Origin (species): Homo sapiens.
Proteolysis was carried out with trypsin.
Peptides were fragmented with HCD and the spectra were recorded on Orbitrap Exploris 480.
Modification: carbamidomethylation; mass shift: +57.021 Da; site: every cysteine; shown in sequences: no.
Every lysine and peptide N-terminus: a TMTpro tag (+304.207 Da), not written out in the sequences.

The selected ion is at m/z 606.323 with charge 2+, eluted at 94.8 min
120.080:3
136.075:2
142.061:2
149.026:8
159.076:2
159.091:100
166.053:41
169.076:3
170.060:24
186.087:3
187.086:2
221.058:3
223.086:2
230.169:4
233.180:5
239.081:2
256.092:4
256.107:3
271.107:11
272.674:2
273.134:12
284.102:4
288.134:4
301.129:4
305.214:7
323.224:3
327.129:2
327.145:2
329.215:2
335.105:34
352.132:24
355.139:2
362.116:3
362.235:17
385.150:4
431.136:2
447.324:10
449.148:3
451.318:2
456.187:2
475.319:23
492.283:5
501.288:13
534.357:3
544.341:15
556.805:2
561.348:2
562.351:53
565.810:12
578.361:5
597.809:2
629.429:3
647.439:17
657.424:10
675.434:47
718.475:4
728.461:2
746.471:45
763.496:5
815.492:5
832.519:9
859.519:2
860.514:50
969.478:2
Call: GISLANWM[+15.9949] - 0.98
Modified residues: oxidation on M8
Intensity explained: 72%
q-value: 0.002
Measured neutral mass: 1210.631 Da
Cleavage: one end was not made by the enzyme
Annotated peaks:
159.091 → imm W
562.351 → b(3)
860.514 → b(6)
675.434 → b(4)
746.471 → b(5)
166.053 → y(1)
352.132 → y(2)
475.319 → b(2)
362.235 → b(1)
647.439 → a(4)
544.341 → b(3)-H2O
273.134 → int. NW-CO
657.424 → b(4)-H2O
447.324 → a(2)
832.519 → a(6)
305.214 → intact tag
288.134 → y(2)-CH4SO
718.475 → a(5)
301.129 → int. NW
449.148 → y(3)-NH3
186.087 → int. AN
534.357 → a(3)
597.809 → prec-NH3++
728.461 → b(5)-H2O